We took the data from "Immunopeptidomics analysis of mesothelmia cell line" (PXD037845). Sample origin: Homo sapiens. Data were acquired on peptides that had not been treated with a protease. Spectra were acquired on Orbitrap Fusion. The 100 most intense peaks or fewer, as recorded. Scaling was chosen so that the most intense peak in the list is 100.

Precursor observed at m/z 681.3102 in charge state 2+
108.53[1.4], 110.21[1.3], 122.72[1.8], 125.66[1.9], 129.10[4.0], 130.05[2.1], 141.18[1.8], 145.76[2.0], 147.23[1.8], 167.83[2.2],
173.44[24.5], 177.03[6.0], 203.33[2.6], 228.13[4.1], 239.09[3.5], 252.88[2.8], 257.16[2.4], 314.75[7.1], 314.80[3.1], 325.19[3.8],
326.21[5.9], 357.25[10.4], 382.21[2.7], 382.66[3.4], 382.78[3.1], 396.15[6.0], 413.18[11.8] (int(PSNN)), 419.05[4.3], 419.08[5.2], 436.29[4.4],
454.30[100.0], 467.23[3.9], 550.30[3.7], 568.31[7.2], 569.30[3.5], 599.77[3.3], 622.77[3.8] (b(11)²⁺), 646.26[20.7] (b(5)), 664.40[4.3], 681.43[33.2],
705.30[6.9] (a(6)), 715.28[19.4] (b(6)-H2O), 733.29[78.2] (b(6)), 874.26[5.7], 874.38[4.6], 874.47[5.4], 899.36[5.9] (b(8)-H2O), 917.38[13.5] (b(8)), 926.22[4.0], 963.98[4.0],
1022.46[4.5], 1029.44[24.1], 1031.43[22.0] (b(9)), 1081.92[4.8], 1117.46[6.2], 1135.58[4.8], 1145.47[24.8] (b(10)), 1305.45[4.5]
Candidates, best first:
1. RENDMSPSNNVV - 99%
Modifications: none | Molecular formula: C53H88N18O22S | Share of listed intensity explained: 37% | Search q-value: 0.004 | Species: Homo sapiens | Precursor neutral mass: 1360.606 Da